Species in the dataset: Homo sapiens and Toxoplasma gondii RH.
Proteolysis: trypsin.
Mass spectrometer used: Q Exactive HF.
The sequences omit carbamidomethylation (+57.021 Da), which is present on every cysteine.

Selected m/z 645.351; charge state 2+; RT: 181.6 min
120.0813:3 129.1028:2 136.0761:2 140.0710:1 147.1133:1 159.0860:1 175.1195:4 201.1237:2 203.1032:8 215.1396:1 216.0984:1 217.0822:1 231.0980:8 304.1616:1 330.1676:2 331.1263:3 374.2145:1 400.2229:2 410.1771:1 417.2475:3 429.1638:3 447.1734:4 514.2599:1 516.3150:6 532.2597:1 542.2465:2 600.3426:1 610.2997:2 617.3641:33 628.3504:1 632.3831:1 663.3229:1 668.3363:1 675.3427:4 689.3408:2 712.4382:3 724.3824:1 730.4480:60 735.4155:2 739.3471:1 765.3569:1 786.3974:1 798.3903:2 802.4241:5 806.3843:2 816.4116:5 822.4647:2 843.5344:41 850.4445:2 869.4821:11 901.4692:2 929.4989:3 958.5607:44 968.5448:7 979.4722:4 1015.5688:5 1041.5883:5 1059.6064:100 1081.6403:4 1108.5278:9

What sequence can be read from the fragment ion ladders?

Precursor record: m/z 645.351 | charge 2+ | neutral mass 1288.687 Da.

Start at 19.018 (water plus a proton) and follow the y series from the C-terminus:
y1 175.1195: +156.1017 = R
y2 304.1616: +129.0421 = E
y3 417.2475: +113.0859 = L/I
y4 516.3150: +99.0675 = V
y5 617.3641: +101.0491 = T
y6 730.4480: +113.0839 = L/I
y7 843.5344: +113.0864 = L/I
y8 958.5607: +115.0263 = D
y9 1059.6064: +101.0457 = T
The gap from the last y ion to the whole peptide (MH+) is 230.09, which corresponds to possibly E + T (order not shown)

The b series goes from the N-terminus, and its starting value is a proton (1.007):
b2 231.0980: +230.0907 = possibly E + T, or M + V (order not shown)
b4 447.1734: +216.0754 = possibly D + T, or E + S (order not shown)

That gives [230.0907]TDLLTVLER; these steps do not settle the rest. Leu and Ile weigh the same, so both are written L.

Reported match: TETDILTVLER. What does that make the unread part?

TE accounts for the 230.0907 gap (calc. 230.090).
Peptide mass: 1288.687 Da (calculated).

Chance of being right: 0.99
Ion assignments: 175.1195 (y1+ +R), 304.1616 (y2+ +E), 417.2475 (y3+ +L), 516.3150 (y4+ +V), 617.3641 (y5+ +T), 730.4480 (y6+ +L), 843.5344 (y7+ +I), 958.5607 (y8+ +D), 1059.6064 (y9+ +T), 231.0980 (b2+ +TE), 447.1734 (b4+ +TD), 400.2229 (y3-NH3+), 600.3426 (y5-NH3+), 712.4382 (y6-H2O+), 1041.5883 (y9-H2O+), 429.1638 (b4-H2O+), 542.2465 (b5-H2O+), 203.1032 (a2+), 201.1237 (internal TV), 215.1396 (internal LT), 217.0822 (internal TD), 330.1676 (internal TDI)